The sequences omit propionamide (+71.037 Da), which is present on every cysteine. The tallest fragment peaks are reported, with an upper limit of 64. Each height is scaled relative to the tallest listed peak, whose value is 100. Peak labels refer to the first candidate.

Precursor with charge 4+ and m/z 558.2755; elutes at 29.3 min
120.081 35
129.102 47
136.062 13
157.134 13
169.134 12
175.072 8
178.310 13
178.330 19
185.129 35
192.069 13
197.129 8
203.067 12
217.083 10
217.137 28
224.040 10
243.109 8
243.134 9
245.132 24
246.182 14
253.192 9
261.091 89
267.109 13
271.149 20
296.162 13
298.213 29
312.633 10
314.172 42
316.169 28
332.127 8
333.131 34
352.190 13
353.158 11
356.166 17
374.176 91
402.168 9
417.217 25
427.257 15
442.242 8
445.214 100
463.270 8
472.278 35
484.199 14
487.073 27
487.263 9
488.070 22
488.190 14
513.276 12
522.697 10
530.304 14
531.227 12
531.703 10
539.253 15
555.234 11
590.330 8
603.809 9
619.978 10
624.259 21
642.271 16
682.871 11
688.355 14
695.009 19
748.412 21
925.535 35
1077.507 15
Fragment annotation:
m/z 590.33: y5
m/z 1077.51: y9
m/z 539.25: y9^2+
m/z 688.36: y12^2+
m/z 695.01: y18^3+
m/z 245.13: b2
m/z 374.18: b3
m/z 356.17: b3-18
m/z 217.14: a2
m/z 120.08: imm. F
Likeliest peptide: FPEHCGIGIKPCSEEGTKR, probability 90%
Modifications: only the fixed ones | Calculated mass: 2229.0671 Da | Backbone bonds with an ion: 6 of 18 | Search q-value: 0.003 | Neutral mass: 2229.073 Da | Order taken from the database: H4-I7, G8-K10, P11-E14, E15-R19

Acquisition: Sample conditions: organism: Arabidopsis thaliana; material: recombinant DMC1 protein purified from Escherichia coli; treatment: in vitro ubiquitination assay. Enzyme: trypsin. The experiment used Orbitrap Fusion Lumos as its mass spectrometer.